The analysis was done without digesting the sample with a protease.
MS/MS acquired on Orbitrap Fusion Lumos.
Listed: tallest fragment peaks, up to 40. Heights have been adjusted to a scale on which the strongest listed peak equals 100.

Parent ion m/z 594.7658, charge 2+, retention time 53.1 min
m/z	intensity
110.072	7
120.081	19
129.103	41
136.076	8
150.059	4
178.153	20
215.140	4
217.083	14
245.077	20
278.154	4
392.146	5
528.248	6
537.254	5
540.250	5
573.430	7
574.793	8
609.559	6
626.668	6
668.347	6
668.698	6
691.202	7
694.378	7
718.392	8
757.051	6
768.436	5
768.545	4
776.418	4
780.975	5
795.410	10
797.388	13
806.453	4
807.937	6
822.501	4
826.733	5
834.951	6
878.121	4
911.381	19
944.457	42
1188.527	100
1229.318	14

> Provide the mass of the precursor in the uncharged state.
1187.517 Da, from (m/z − 1.00728) × 2.

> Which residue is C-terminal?
M (methionine).

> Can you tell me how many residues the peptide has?
A total of 9 residues.

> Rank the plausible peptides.
DEFEKFDKM - near certain

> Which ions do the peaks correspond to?
ion	m/z
precursor	1188.53
y(7)	944.46
b(2)	245.08
immonium F	120.08
b(7)	911.38
a(2)	217.08
y(6)	797.39
y(8)-H2O++	528.25
y(5)	668.35
y(8)++	537.25
b(3)	392.15
y(4)	540.25
y(2)	278.15
y(1)	150.06

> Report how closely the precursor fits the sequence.
The computed m/z is 594.7657; the error is therefore +0.1 ppm.